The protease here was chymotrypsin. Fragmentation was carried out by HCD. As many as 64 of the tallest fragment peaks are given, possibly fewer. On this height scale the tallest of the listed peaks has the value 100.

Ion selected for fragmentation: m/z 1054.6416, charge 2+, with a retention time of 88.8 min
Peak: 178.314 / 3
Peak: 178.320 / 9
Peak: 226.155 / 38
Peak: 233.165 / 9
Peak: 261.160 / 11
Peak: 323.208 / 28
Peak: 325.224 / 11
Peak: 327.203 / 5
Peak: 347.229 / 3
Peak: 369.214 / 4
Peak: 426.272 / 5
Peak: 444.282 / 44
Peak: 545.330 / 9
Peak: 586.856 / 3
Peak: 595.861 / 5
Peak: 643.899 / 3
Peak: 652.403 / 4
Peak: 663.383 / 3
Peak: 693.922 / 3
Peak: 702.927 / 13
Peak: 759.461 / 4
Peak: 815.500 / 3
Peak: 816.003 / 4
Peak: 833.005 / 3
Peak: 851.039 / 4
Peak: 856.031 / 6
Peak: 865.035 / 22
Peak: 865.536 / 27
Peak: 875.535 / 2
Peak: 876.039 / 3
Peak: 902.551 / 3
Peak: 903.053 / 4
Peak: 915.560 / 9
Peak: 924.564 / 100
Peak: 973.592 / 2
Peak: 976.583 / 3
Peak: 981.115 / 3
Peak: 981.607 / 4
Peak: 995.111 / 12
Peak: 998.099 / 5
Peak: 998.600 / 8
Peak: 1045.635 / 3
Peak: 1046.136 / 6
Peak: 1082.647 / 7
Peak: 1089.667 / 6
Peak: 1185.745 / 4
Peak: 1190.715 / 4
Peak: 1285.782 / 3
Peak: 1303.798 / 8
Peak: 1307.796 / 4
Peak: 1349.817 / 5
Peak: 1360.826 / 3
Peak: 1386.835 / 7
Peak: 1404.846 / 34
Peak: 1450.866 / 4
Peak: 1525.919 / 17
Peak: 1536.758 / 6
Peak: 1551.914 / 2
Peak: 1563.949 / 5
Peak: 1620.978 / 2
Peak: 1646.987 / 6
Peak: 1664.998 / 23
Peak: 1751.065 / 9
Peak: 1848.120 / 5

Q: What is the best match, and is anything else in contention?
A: {"IFPPKPKDVLTITLTPKVT": 0.99}

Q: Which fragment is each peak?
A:
int. PK	226.155
a2	233.165
b2	261.160
int. PPK	323.208
int. PKV	325.224
int. TPK	327.203
y3	347.229
y4-18	426.272
y4	444.282
y5	545.330
b6-17	663.383
y7	759.461
b15(2+)	833.005
y16(2+)	876.039
y17-18(2+)	915.560
y17(2+)	924.564
y9	973.592
b18(2+)	995.111
y18(2+)	998.099
y18(2+) M+1	998.600
parent-18(2+)	1045.635
parent-17(2+)	1046.136
y11	1185.745
b12	1349.817
b13	1450.866
y14	1525.919
b14	1563.949
b15-18	1646.987
b15	1664.998
y16	1751.065
y17	1848.120

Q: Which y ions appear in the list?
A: y3, y4, y5, y7, y9, y11, y14, y16, y17 and y18.

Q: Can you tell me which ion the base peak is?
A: Peak at m/z 924.564, assigned y17(2+): the last 17 residues (PPKPKDVLTITLTPKVT), charge 2+.